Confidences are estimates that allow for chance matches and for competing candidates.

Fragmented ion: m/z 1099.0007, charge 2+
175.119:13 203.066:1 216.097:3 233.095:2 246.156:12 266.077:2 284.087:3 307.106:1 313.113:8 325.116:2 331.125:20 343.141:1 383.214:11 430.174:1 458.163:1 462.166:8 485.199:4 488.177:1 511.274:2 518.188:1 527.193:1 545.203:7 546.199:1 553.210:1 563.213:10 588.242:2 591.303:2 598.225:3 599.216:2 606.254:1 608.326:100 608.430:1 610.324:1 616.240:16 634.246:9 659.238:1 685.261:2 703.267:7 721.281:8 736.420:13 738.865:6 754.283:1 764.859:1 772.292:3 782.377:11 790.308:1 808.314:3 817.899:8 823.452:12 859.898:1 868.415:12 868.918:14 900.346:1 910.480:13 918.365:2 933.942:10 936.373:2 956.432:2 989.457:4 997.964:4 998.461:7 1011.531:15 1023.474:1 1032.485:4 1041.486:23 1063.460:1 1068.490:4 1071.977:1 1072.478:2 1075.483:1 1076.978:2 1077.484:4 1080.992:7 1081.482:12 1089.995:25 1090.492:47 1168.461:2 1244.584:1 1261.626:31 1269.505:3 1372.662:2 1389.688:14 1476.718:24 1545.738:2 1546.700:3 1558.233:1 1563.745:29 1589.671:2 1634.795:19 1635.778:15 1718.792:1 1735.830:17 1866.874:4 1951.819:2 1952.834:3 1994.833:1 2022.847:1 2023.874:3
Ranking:
* DSQMTASSQYSTSSKPQHAR 99%
Calculated monoisotopic mass: 2195.9866 Da; Share of listed intensity explained: 85%; Source protein: F5/8 type C domain-containing protein (NEMVEDRAFT_v1g46129, A7TA65); Residues: 1-20; Taxon: Nematostella vectensis; Measured neutral mass: 2195.987 Da
Fragment assignments:
175.119	y1+
203.066	b2+
216.097	internal SQ
233.095	internal MT
246.156	y2+
313.113	b3-H2O+
331.125	b3+
383.214	y3+
462.166	b4+
511.274	y4+
545.203	b5-H2O+
563.213	b5+
591.303	y5-NH3+
606.254	a6+
608.326	y5+
616.240	b6-H2O+
634.246	b6+
703.267	b7-H2O+
721.281	b7+
736.420	y6+
738.865	y13++
782.377	y14++
790.308	b8-H2O+
808.314	b8+
817.899	y15++
823.452	y7+
859.898	y16-NH3++
868.415	y16++
868.918	y16++ 13C
910.480	y8+
918.365	b9-H2O+
933.942	y17++
936.373	b9+
989.457	y18-NH3++
997.964	y18++
998.461	y18++ 13C
1011.531	y9+
1032.485	y19-H2O++
1041.486	y19++
1089.995	p-H2O++
1090.492	p-NH3++
1168.461	b11-H2O+
1261.626	y11+
1269.505	b12-H2O+
1372.662	y12-NH3+
1389.688	y12+
1476.718	y13+
1545.738	y14-H2O+
1563.745	y14+
1589.671	b15+
1634.795	y15+
1718.792	y16-NH3+
1735.830	y16+
1866.874	y17+

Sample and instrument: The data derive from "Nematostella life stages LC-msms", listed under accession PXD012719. Species sampled: Nematostella vectensis. Digestion was done with trypsin. Instrument and fragmentation method: Q Exactive, HCD.